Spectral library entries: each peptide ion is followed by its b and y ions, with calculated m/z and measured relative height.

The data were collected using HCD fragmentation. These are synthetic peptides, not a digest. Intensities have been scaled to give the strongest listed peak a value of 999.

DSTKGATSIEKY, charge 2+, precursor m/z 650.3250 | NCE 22
182.081 190 y1
203.066 50 b2
304.114 30 b3
310.176 779 y2
431.219 40 b9(2+)
432.209 100 b4
439.219 290 y3
489.230 50 b5
495.741 40 b10(2+)
498.772 160 y9(2+)
549.295 360 y10(2+)
552.303 60 y4
559.788 450 b11(2+)
592.812 929 y11(2+)
639.335 110 y5
661.315 150 b7
740.383 120 y6
748.347 110 b8
811.420 60 y7
861.431 350 b9
868.441 579 y8
990.474 999 b10
996.536 70 y9
1118.569 100 b11

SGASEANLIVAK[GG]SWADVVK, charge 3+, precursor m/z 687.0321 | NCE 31
145.061 879 b2
147.113 330 y1
216.098 549 b3
246.181 200 y2
303.130 70 b4
345.250 100 y3
432.173 70 b5
460.277 180 y4
523.785 220 y8(2+)
531.314 290 y5
559.304 260 y9(2+)
608.838 210 y10(2+)
617.253 70 b7
628.336 140 b12(2+)
665.380 190 y11(2+)
717.393 440 y6
721.922 110 y12(2+)
730.337 240 b8
778.943 70 y13(2+)
804.425 999 y7
814.462 160 y14(2+)
843.421 130 b9
878.983 140 y15(2+)
922.499 220 y16(2+)
942.489 80 b10
1046.563 410 y8
1117.600 779 y9
1216.668 759 y10
1329.753 250 y11

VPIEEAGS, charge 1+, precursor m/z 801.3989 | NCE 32
197.128 909 b2
234.108 140 y3
310.213 320 b3
439.255 999 b4
568.298 779 b5
639.335 500 b6
696.356 180 b7
702.330 340 y7

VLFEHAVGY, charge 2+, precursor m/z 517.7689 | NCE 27
182.081 230 y1
213.160 400 b2
239.103 400 y2
349.187 20 b6(2+)
360.228 10 b3
411.693 60 y7(2+)
468.235 60 y8(2+)
546.267 100 y5
626.330 40 b5
675.310 80 y6
697.367 280 b6
796.435 320 b7
822.378 999 y7
853.457 150 b8
935.462 260 y8

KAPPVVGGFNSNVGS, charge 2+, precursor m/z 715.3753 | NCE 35
106.050 139 y1
163.071 305 y2
200.139 749 b2
262.140 139 y3
394.245 111 b4
484.272 111 b10(2+)
493.313 472 b5
527.788 305 b11(2+)
584.809 250 b12(2+)
592.382 999 b6
634.343 111 b13(2+)
649.403 277 b7
706.425 500 b8
853.493 610 b9
967.536 527 b10
1054.568 444 b11
1168.611 888 b12
1230.611 250 y13

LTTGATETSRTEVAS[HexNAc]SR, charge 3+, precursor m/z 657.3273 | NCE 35
175.119 80 y1
215.139 160 b2
262.151 20 y2
598.299 30 y9(2+)
648.823 110 y10(2+)
713.344 70 y11(2+)
763.868 250 y12(2+)
799.387 160 y13(2+)
827.898 529 y14(2+)
878.421 999 y15(2+)
928.945 280 y16(2+)
952.458 10 y7
1248.607 30 b12

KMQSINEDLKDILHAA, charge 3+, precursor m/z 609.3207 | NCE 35
161.092 333 y2
260.143 194 b2
298.151 999 y3
384.224 305 y7(2+)
388.201 222 b3
411.235 250 y4
416.205 28 b7(2+)
440.766 361 y8(2+)
475.233 111 b4
498.280 111 y9(2+)
524.319 139 y5
562.801 56 y10(2+)
588.317 305 b5
594.308 56 b10(2+)
619.822 139 y11(2+)
639.346 555 y6
651.822 832 b11(2+)
676.364 83 y12(2+)
702.360 139 b6
708.364 611 b12(2+)
719.880 166 y13(2+)
764.906 472 b13(2+)
767.441 305 y7
783.910 139 y14(2+)
831.403 139 b7
833.435 111 b14(2+)
849.430 194 y15(2+)
880.525 111 y8
946.430 666 b8
995.552 83 y9
1059.514 250 b9
1124.595 83 y10
1187.609 28 b10
1238.638 139 y11

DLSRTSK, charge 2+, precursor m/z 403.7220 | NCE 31
147.113 190 y1
229.118 90 b2
234.145 40 y2
289.666 40 y5(2+)
335.193 30 y3
346.208 290 y6(2+)
472.251 60 b4
491.294 50 y4
573.299 40 b5
578.326 999 y5
660.331 120 b6
691.410 40 y6

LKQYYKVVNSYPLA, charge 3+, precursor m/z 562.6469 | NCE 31
203.139 197 y2
242.186 295 b2
300.192 492 y3
370.245 141 b3
462.271 28 b7(2+)
511.805 42 b8(2+)
533.308 141 b4
568.827 155 b9(2+)
612.343 999 b10(2+)
693.874 647 b11(2+)
696.372 225 b5
742.401 98 b12(2+)
798.943 28 b13(2+)
824.466 42 b6
923.535 56 b7
1022.603 56 b8
1136.646 28 b9
1223.678 56 b10
1386.742 28 b11

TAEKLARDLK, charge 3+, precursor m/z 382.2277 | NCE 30
147.113 542 y1
173.092 592 b2
260.197 999 y2
301.685 25 y5(2+)
302.135 25 b3
358.227 86 y6(2+)
385.730 37 b7(2+)
422.274 456 y7(2+)
443.243 567 b8(2+)
486.795 592 y8(2+)
499.785 62 b9(2+)
522.314 567 y9(2+)
531.325 62 y4
602.362 370 y5
715.446 666 y6
843.541 111 y7

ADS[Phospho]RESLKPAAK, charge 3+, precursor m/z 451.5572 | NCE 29
147.113 310 y1
193.624 180 y4(2+)
218.150 180 y2
289.187 110 y3
357.729 100 y7(2+)
386.240 999 y4
500.301 40 y9(2+)
514.335 160 y5
603.779 40 b11(2+)
726.245 40 b6
839.329 70 b7